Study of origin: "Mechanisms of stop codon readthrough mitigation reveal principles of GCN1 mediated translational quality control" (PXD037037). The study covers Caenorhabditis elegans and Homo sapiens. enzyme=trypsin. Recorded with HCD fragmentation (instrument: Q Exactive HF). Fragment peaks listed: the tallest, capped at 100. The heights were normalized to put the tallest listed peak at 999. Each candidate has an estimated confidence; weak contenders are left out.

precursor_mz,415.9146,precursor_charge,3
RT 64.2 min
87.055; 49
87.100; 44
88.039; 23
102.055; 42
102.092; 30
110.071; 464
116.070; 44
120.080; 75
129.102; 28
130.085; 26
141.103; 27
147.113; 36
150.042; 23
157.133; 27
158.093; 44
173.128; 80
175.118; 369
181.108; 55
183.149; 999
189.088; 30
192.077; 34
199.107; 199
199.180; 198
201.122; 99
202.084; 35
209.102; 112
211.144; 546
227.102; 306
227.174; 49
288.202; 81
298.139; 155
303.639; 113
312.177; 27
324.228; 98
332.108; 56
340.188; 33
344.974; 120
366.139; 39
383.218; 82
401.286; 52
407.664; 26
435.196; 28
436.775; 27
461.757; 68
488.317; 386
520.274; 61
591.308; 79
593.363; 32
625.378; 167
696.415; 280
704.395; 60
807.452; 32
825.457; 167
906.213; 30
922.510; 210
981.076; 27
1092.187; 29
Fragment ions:
175.118,y1
288.202,y2
401.286,y3
488.317,y4
625.378,y5
696.415,y6
825.457,y7
922.510,y8
461.757,y8^2+
211.144,b2
324.228,b3
158.093,y1-17
807.452,y7-18
183.149,a2
173.128,internal SL-28
181.108,internal AH-28
199.107,internal PE-28
199.180,internal LL-28
201.122,internal SL
209.102,internal AH
227.102,internal PE
227.174,internal LL
298.139,internal PEA
340.188,internal LPE
435.196,internal PEAH
102.055,imm E
110.071,imm H
Sequences that fit:
#1 PLLPEAHSLIR - 0.99
Formula: C57H96N16O15; Error: -1.7 ppm; Intensity explained: 80%; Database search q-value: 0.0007; Source protein: Gem-associated protein 2 (GEMIN2, O14893); Protein positions: 225-235; Taxon: Homo sapiens; Precursor neutral mass: 1244.722 Da